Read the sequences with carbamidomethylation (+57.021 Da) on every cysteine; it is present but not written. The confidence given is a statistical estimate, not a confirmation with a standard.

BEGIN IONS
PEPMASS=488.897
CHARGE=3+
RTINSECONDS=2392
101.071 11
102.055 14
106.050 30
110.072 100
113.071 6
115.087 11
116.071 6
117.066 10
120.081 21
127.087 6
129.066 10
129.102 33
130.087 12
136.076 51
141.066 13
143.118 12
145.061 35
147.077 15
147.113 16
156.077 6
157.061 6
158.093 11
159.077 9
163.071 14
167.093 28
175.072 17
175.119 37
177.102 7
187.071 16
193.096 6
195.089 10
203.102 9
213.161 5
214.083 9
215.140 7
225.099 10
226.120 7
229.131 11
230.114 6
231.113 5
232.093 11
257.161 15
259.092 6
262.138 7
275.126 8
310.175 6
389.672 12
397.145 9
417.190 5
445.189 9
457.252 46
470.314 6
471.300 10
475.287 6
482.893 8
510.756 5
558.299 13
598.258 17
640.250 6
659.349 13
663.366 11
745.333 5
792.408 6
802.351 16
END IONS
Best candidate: SGYHHSHTTPQGR (99%)
Formula: C61H89N23O20
Calculated mass: 1463.6654 Da
Intensity explained: 40%
Cleavages seen: 6 of 12
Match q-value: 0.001
Protein match: Filaggrin (FLG, P20930)
Protein positions: 1515-1527
Protein's organism: Homo sapiens
Precursor neutral mass: 1463.669 Da
Cleavage: one end was not made by the enzyme
Order not fixed by the main ion series: S1-G2, Y3-H4, H5-H7, P10-G12
Explained peaks: 175.119 y1; 457.252 y4; 229.131 y4(2+); 558.299 y5; 659.349 y6; 510.756 y9(2+); 145.061 b2; 445.189 b4; 158.093 y1-NH3; 117.066 a2; 417.190 a4; 482.893 precursor-H2O(3+); 101.071 imm. Q; 110.072 imm. H; 136.076 imm. Y

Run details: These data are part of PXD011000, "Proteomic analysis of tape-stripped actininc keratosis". Sample origin: Homo sapiens. Sample conditions: material: skin stratum corneum (tape strip); clinical group: actinic keratosis lesion. Protease for the digest: trypsin. Acquisition: HCD on Q Exactive.